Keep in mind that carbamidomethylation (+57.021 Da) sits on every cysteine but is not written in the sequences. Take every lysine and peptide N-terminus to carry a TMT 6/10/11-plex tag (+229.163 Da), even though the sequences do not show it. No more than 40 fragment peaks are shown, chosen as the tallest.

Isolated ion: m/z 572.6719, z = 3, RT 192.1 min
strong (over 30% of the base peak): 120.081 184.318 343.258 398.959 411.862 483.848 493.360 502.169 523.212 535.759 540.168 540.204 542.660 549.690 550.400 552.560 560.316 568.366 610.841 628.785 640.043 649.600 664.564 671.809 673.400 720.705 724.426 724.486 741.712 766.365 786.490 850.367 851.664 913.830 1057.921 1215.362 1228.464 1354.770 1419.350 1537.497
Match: LPQFSQILSQVAR [fairly confident, 90%]
Elemental formula: C75[13C]4H131N20[15N]O21
Error: +0.3 ppm
Protein: Dynein heavy chain, axonemal (MGAL_10B085544, A0A8B6FT09)
Taxon: Mytilus galloprovincialis
Observed mass: 1714.994 Da
Annotation:
560.316 → y5
673.400 → y6
786.490 → y7
343.258 → b1
568.366 → b3
1354.770 → b10-17
120.081 → imm F

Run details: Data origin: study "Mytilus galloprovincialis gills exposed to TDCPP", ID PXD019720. Sample source (organism): Mytilus galloprovincialis. Sample details: run type: fraction series; material: gills; mixed conditions: control, solvent control (acetone) and TDCPP 10 µg/L at 7 and 28 days; extract: high pH reversed-phase peptide fraction; fraction: fraction 8. Protease for the digest: trypsin. Measurements were performed with LTQ Orbitrap Elite as the instrument.